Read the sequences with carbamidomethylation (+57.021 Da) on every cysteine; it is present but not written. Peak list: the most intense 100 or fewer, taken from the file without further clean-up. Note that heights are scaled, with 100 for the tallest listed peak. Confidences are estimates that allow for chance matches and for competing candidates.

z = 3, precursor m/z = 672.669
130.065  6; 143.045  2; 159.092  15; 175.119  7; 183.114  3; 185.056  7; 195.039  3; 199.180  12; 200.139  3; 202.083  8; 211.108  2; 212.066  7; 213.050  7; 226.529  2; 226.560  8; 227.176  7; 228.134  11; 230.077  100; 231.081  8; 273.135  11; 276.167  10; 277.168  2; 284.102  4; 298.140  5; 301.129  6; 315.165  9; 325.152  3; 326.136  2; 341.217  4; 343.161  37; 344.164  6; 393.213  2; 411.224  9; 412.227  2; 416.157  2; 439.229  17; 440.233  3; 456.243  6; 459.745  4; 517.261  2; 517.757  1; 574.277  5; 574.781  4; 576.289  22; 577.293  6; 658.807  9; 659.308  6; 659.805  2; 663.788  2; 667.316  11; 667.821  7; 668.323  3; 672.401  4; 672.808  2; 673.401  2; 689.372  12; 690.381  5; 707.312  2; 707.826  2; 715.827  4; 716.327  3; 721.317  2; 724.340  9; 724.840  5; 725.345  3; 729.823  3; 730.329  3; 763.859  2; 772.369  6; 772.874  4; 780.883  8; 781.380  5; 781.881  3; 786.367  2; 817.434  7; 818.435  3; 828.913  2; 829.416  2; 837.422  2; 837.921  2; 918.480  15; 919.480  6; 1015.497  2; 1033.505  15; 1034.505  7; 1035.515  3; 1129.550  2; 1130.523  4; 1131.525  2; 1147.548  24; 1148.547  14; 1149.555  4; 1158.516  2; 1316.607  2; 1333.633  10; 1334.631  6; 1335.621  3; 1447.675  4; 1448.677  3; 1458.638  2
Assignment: DNLILNWNDTQLHYTR 99%
PTMs: none; Formula: C89H134N26O28; Theoretical neutral mass: 2014.9861 Da; Explained intensity: 87%; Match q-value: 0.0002; From protein: Alpha-1,4 glucan phosphorylase (FOMPIDRAFT_1124792, S8FLU7); Residues: 94-109; Precursor neutral mass: 2014.985 Da; Order taken from the database: D1-N2
Peak assignments: {"159.092": "imm. W", "175.119": "y1", "199.180": "int LI-CO", "200.139": "int NL-CO", "202.083": "a2", "212.066": "b2-H2O", "213.050": "b2-NH3", "227.176": "int LI", "228.134": "int NL", "230.077": "b2", "231.081": "b2 M+1", "273.135": "int NW-CO", "276.167": "y2", "277.168": "y2 M+1", "301.129": "int NW", "315.165": "a3", "325.152": "b3-H2O", "326.136": "b3-NH3", "341.217": "int NLI", "343.161": "b3", "344.164": "b3 M+1", "416.157": "int WND", "439.229": "y3", "440.233": "y3 M+1", "456.243": "b4", "459.745": "y7++", "517.261": "y8++", "574.277": "y9++", "574.781": "y9++ M+1", "576.289": "y4", "577.293": "y4 M+1", "658.807": "y10-NH3++", "659.308": "y10-NH3++ M+1", "659.805": "y10-NH3++ M+2", "667.316": "y10++", "667.821": "y10++ M+1", "668.323": "y10++ M+2", "689.372": "y5", "690.381": "y5 M+1", "715.827": "y11-NH3++", "716.327": "y11-NH3++ M+1", "724.340": "y11++", "724.840": "y11++ M+1", "725.345": "y11++ M+2", "772.369": "y12-NH3++", "772.874": "y12-NH3++ M+1", "780.883": "y12++", "781.380": "y12++ M+1", "781.881": "y12++ M+2", "817.434": "y6", "818.435": "y6 M+1", "828.913": "y13-NH3++", "829.416": "y13-NH3++ M+1", "837.422": "y13++", "837.921": "y13++ M+1", "918.480": "y7", "919.480": "y7 M+1", "1015.497": "y8-H2O", "1033.505": "y8", "1034.505": "y8 M+1", "1035.515": "y8 M+2", "1129.550": "y9-H2O", "1130.523": "y9-NH3", "1131.525": "y9-NH3 M+1", "1147.548": "y9", "1148.547": "y9 M+1", "1149.555": "y9 M+2", "1316.607": "y10-NH3", "1333.633": "y10", "1334.631": "y10 M+1", "1447.675": "y11", "1448.677": "y11 M+1"}

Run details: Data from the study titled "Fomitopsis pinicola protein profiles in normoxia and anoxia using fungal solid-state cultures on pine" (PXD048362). The specimen is from Fomitopsis pinicola. Shotgun proteomics compared the brown-rot fungus Fomitopsis pinicola grown in solid-state culture on pine wood under normoxia (air) and anoxia (nitrogen). The aim was to characterise the molecular changes, including wood-degrading enzymes, induced by each atmosphere. Protein cleavage by trypsin. The spectra were recorded on Orbitrap Exploris 480.